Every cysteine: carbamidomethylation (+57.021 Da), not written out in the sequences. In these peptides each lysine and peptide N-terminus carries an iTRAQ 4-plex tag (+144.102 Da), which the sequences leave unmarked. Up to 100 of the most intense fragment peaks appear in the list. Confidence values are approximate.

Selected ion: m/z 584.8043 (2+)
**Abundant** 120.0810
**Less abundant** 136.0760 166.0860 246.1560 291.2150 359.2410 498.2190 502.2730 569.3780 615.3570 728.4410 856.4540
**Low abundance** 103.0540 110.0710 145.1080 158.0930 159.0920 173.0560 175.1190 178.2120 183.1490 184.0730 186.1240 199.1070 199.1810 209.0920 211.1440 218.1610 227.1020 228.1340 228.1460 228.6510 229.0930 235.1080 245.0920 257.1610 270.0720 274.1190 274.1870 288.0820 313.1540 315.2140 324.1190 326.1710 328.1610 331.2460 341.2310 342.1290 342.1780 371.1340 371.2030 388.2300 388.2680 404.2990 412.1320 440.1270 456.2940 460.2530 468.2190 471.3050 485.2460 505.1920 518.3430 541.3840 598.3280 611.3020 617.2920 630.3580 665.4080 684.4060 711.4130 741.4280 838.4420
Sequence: TIPIDGDFF [almost certain, 99%]
Modified residues: only the fixed ones | Formula: C53[13C]3H81N10[15N]O16 | Calculated mass: 1167.5934 Da | Share of listed intensity explained: 61% | Bonds covered: 8 of 8 | Protein match: Aldehyde dehydrogenase, mitochondrial (Aldh2, P47738) | Residues: 162-170 | Taxon: Mus musculus | Cleavage: one end was not made by the enzyme | Order taken from the database: none
Explained peaks: 166.0860 -> y_1; 313.1540 -> y_2; 246.1560 -> b_1; 359.2410 -> b_2; 456.2940 -> b_3; 569.3780 -> b_4; 684.4060 -> b_5; 741.4280 -> b_6; 856.4540 -> b_7; 341.2310 -> b_2-H2O; 838.4420 -> b_7-H2O; 218.1610 -> a_1; 331.2460 -> a_2; 541.3840 -> a_4; 173.0560 -> DG internal; 183.1490 -> IP-CO internal; 211.1440 -> IP internal; 288.0820 -> DGD internal; 326.1710 -> PID internal; 498.2190 -> PIDGD internal; 120.0810 -> imm F; 145.1080 -> whole tag

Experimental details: The origin of the sample is Mus musculus. Sample conditions: material: sperm; itraq mix: Cmtm4 knockout and wild type. Peptides were produced with trypsin as the protease. Spectra were acquired on Q Exactive.